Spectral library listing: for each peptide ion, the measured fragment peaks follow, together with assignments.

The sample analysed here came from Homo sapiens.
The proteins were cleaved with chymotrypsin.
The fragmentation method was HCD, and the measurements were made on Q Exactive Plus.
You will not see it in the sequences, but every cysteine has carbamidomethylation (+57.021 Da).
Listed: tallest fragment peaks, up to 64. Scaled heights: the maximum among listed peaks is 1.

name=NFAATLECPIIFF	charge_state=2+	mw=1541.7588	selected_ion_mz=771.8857
# peak_mz	intensity	Annotation
103.055	0.033
110.072	0.024
120.081	1.000	immonium F
129.102	0.079
132.102	0.022
133.043	0.042	immonium C(cam)
136.075	0.029
166.086	0.179	y1
169.097	0.019
170.118	0.020
178.053	0.020
182.081	0.030
183.149	0.153	internal PI-28
187.144	0.019
210.025	0.070
211.144	0.069	internal PI
217.098	0.022
226.119	0.021
229.154	0.028
233.165	0.088	internal IF-28
234.123	0.146	a2
245.093	0.019	b2-17
253.118	0.021
261.160	0.098	internal IF
262.118	0.204	b2
274.118	0.021
302.150	0.041
313.154	0.422	y2
324.228	0.065	internal PII
333.155	0.177	b3
343.180	0.022
371.174	0.095	internal CPI
403.164	0.036	internal LEC
404.195	0.051	b4
456.262	0.024
484.260	0.059	internal CPII
487.227	0.043	b5-18
488.222	0.024
500.214	0.027	internal LECP
502.193	0.019
504.211	0.029	internal TLEC
505.240	0.046	b5
575.249	0.022
583.286	0.048
600.315	0.058	b6-18
601.299	0.030	b6-17
613.298	0.021
618.324	0.029	b6
628.282	0.025
636.373	0.021	y5
646.282	0.024
714.342	0.021
729.347	0.034
730.344	0.041	b7-17
747.369	0.074	b7
810.431	0.021
816.386	0.024
856.416	0.028
889.381	0.057	b8-18
907.391	0.089	b8
1004.446	0.019	b9
1100.501	0.027	b10-17
1117.537	0.043	b10
1118.524	0.026
Match probability: 99%

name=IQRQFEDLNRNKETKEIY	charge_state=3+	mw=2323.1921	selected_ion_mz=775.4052
# peak_mz	intensity	Annotation
105.722	0.018
129.102	0.130
136.076	0.032	immonium Y
178.051	0.022
182.081	0.105	y1
186.121	0.019
197.127	0.020
210.025	0.039
215.139	0.061
225.121	0.021	b2-17
230.149	0.037
243.133	0.039
295.165	0.125	y2
548.296	0.029
552.297	0.017	y4
557.301	0.028
613.847	0.062
628.333	0.018
628.669	0.031
634.338	0.195
650.845	0.030	b10^2+
651.341	0.035	b10^2+ M+1
653.351	0.027	y5
657.018	0.021
665.673	0.034
668.023	0.032
671.348	0.311
677.351	0.493
695.373	0.020	y11-18^2+
699.710	0.022
700.044	0.045
703.370	0.039
704.032	0.019
704.382	0.094	y11^2+
705.715	0.215
707.862	0.020	b11^2+
709.042	0.102
709.375	0.146
715.045	1.000
721.049	0.039
760.397	0.038
761.892	0.021	y12^2+
764.061	0.033
769.400	0.126	parent-18^3+
769.731	0.228	parent-17^3+
771.913	0.045	b12^2+
802.419	0.034	b6
827.427	0.020	b13-18^2+
827.919	0.027	b13-17^2+
836.428	0.079	b13^2+
877.950	0.039	b14-18^2+
886.953	0.041	b14^2+
895.478	0.038
895.968	0.038
917.445	0.179	b7
942.483	0.029	b15-17^2+
942.987	0.049	b15-17^2+ M+1
948.986	0.018
951.001	0.207	b15^2+
1001.525	0.019
1006.518	0.032	y8-18
1007.016	0.046	b16-17^2+
1013.504	0.021	b8-17
1015.524	0.175	b16^2+
Match probability: 99%

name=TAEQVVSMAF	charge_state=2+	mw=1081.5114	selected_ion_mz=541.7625
# peak_mz	intensity	Annotation
101.071	0.037	immonium Q
102.055	0.042	immonium E
103.054	0.024
104.053	0.288	immonium M
110.071	0.024
120.081	0.871	immonium F
129.102	0.072
132.102	0.032
136.076	0.070
143.081	0.051
145.097	0.078	a2
165.054	0.056
166.086	1.000	y1
173.092	0.099	b2
175.089	0.027	internal MA-28
182.081	0.085
183.149	0.038
188.069	0.026
191.084	0.094	internal SM-28
191.118	0.029
201.086	0.035	internal AE
201.123	0.031
203.085	0.061	internal MA
211.144	0.093
219.079	0.181	internal SM
228.134	0.056	internal QV
237.123	0.404	y2
240.097	0.041	internal EQ-18
258.108	0.095	internal EQ
290.116	0.104	internal SMA
293.112	0.040
300.135	0.026
302.135	0.057	b3
327.203	0.026	internal QVV
329.145	0.067	internal AEQ
339.164	0.030	internal EQV-18
342.238	0.139
349.179	0.046
357.177	0.044	internal EQV
358.186	0.038
373.153	0.029
383.190	0.028
389.186	0.040	internal VSMA
412.181	0.026	b4-18
428.208	0.040
430.192	0.115	b4
501.271	0.034
502.196	0.052
511.251	0.071	b5-18
512.234	0.039	b5-17
527.282	0.025
529.261	0.180	b5
581.255	0.022
598.284	0.067
610.320	0.027	b6-18
628.334	0.051	b6
630.254	0.042
679.338	0.026
697.350	0.116	b7-18
715.363	0.076	b7
729.320	0.074
818.363	0.023
839.399	0.066
846.389	0.024
Match probability: 99%

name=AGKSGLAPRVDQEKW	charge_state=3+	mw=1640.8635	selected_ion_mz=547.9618
# peak_mz	intensity	Annotation
101.071	0.055	a2
102.055	0.021	immonium E
110.071	0.025
120.081	0.025	b3-18^2+
129.066	0.021	b2
129.102	1.000
136.076	0.050
159.091	0.126	immonium W
171.112	0.026
182.081	0.033
186.123	0.168
188.070	0.253
199.180	0.077
201.124	0.030
205.097	0.120	y1
210.025	0.020
227.175	0.031
229.154	0.057
240.134	0.075	b3-17
257.160	0.049	b3
258.144	0.049	internal SGL
329.181	0.024	internal SGLA
333.191	0.066	y2
344.192	0.060	b4
382.691	0.020
417.201	0.032
425.712	0.023
426.208	0.051
486.273	0.021
505.274	0.046	y13^3+
514.298	0.037	b6
524.282	0.046	y14^3+
524.617	0.050	y14^3+ M+1
526.795	0.041	b11^2+
529.274	0.020	y8^2+
539.292	0.027
541.958	0.029	parent-18^3+
542.289	0.058	parent-17^3+
564.795	0.038	y9^2+
585.333	0.027	b7
590.825	0.032	b12^2+
591.321	0.056
600.321	0.025
641.347	0.032
646.842	0.030
649.846	0.078	y11^2+
655.351	0.092	b13^2+
684.364	0.036	y12-18^2+
684.853	0.037	y12-17^2+
693.361	0.216	y12^2+
719.391	0.061	b14^2+
725.355	0.021	internal PRVDQE
728.399	0.037
740.366	0.021
757.411	0.035	y13^2+
796.424	0.051
851.397	0.029
853.448	0.072
924.492	0.058
966.500	0.038
1053.532	0.088
1057.544	0.023	y8
1094.595	0.024
1181.627	0.050
Match probability: 99%

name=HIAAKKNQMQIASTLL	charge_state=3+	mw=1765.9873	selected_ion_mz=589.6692
# peak_mz	intensity	Annotation
101.072	0.147	immonium Q
102.055	0.097
104.053	0.064	immonium M
110.072	0.540	immonium H
120.081	0.266
129.102	0.663
132.102	0.614	y1
133.044	0.094
136.076	0.254
159.091	0.063
166.086	0.198
171.076	0.088
171.113	0.074
173.128	0.066
182.081	0.179
185.129	0.065	internal IA
186.124	0.076
187.071	0.079
187.090	0.145
187.144	0.106	internal TL-28
188.071	0.158
201.123	0.083
205.097	0.156
210.025	0.224
215.139	0.105	internal TL
223.155	0.556	a2
235.119	0.063
242.150	0.079	internal QI
245.186	0.218	y2
251.150	0.600	b2
279.134	1.000
283.144	0.063
292.132	0.063
304.177	0.079	b3-18
322.188	0.089	b3
350.145	0.069
393.224	0.068	b4
412.572	0.073
550.249	0.071
575.810	0.182	b10^2+
580.314	0.063
580.804	0.072
606.795	0.069
611.333	0.092
618.845	0.076
631.942	0.080
632.360	0.245
667.871	0.333	b12^2+
702.386	0.138	b13-18^2+
702.885	0.139	b13-18^2+ M+1
703.974	0.178
704.297	0.164
711.880	0.089
720.847	0.069
743.900	0.226
744.398	0.259
752.908	0.219	b14-18^2+
753.405	0.281	b14-17^2+
761.912	0.274	b14^2+
777.451	0.071
963.512	0.073
1013.551	0.070
1084.580	0.077
1272.657	0.073
Match probability: 99%

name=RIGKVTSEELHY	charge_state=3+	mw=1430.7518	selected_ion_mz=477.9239
# peak_mz	intensity	Annotation
102.056	0.063	immonium E
110.072	1.000	immonium H
120.081	0.219
129.102	0.249
132.102	0.055
133.043	0.092
136.076	0.332	immonium Y
145.097	0.086
156.077	0.064
165.055	0.121
166.086	0.128
171.076	0.052	internal TS-18
173.092	0.091
173.128	0.065	internal VT-28
182.081	0.200	y1
189.087	0.073	internal TS
201.124	0.054	internal VT
226.118	0.094
231.097	0.069
235.107	0.093
237.135	0.055
251.150	0.083	internal LH
263.103	0.159
263.694	0.244
268.687	0.247	b5-18^2+
277.692	0.194	b5^2+
306.144	0.666
314.218	0.151
319.140	0.385	y2
327.214	0.081	b3
344.239	0.095
365.194	0.052
408.235	0.074
417.566	0.073
417.900	0.084
423.570	0.055
423.905	0.063
432.223	0.121	y3
436.229	0.133
438.284	0.057	b4-17
455.308	0.455	b4
460.218	0.079
464.769	0.064
469.760	0.062
471.920	0.091	parent-18^3+
500.774	0.143	b9^2+
526.381	0.123	a5
538.611	0.056
543.327	0.111
543.821	0.052
548.311	0.054	b10-18^2+
549.316	0.118
554.376	0.135	b5
557.315	0.137	b10^2+
561.267	0.065	y4
587.350	0.055
596.263	0.060
611.846	0.061
625.845	0.060	b11^2+
690.304	0.086	y5
777.340	0.197	y6
824.380	0.097
878.387	0.186	y7
1000.539	0.056	b9
Match probability: 99%